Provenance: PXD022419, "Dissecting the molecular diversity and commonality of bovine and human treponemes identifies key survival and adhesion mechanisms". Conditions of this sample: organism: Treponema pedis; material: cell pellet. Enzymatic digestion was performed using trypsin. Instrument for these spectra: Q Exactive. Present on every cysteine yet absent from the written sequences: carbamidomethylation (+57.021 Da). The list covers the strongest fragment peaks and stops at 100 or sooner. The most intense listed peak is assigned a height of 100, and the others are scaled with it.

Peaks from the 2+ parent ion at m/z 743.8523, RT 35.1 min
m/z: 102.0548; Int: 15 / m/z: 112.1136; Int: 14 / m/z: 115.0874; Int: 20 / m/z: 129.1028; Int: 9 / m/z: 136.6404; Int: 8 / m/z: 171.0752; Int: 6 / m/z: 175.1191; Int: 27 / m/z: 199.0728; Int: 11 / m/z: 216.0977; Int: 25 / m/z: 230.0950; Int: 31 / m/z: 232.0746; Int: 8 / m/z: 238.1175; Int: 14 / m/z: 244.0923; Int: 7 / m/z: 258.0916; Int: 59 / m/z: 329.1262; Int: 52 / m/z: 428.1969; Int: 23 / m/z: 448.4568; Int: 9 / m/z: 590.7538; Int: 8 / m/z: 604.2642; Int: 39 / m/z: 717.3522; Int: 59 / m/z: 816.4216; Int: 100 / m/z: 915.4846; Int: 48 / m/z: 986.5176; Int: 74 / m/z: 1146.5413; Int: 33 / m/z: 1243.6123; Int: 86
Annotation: y7 = 816.4216 | y11 = 1243.6123 | y9 = 986.5176 | y6 = 717.3522 | internal PC = 258.0916 | internal PCA = 329.1262 | y8 = 915.4846 | y5 = 604.2642 | y10 = 1146.5413 | internal PC-CO = 230.0950 | y1 = 175.1191 | a2 = 216.0977 | internal PCAV = 428.1969 | imm. E = 102.0548 | internal CA = 232.0746 | b2 = 244.0923
Match: NEPCAVVLGNEER - 99%
Molecular formula: C60H99N19O23S; Protein: RNA methyltransferase (TPE_0423, S6A7Z0); Position in protein: 197-209; Measured neutral mass: 1485.690 Da